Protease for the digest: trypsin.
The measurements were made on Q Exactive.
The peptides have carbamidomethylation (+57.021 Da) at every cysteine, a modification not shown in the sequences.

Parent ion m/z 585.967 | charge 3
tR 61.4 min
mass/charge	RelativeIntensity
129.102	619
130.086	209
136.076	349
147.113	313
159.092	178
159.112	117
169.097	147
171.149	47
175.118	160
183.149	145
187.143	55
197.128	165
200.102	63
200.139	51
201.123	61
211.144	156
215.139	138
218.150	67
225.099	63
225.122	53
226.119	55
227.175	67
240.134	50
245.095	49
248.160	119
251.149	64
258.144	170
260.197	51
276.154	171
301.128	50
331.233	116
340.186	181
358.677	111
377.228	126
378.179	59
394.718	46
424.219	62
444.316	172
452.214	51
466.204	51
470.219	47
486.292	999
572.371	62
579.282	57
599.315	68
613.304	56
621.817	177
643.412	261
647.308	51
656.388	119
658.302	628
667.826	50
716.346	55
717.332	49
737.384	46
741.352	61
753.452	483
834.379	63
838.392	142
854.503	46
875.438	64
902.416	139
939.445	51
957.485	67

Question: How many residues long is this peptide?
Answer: 16 residues in total.

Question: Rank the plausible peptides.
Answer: DGVKEEPM[+15.9949]TPAVPLEK
Match confidence: 99%

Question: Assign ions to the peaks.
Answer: y1-H2O 129.102, y1-NH3 130.086, y1 147.113, y2-H2O 258.144, y2 276.154, PLE internal 340.186, y7^2 377.228, b7^2 378.179, y4 486.292, PM[+15.9949]TPAV internal 613.304, y6 656.388, b6 658.302, y7 753.452, b8-CH4SO 838.392, y8 854.503, b9-CH4SO 939.445

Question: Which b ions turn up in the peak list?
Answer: b6 and b7.

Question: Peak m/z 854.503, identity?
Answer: For m/z 854.503, the assignment is y8: the last 8 residues (TPAVPLEK), charge 1+.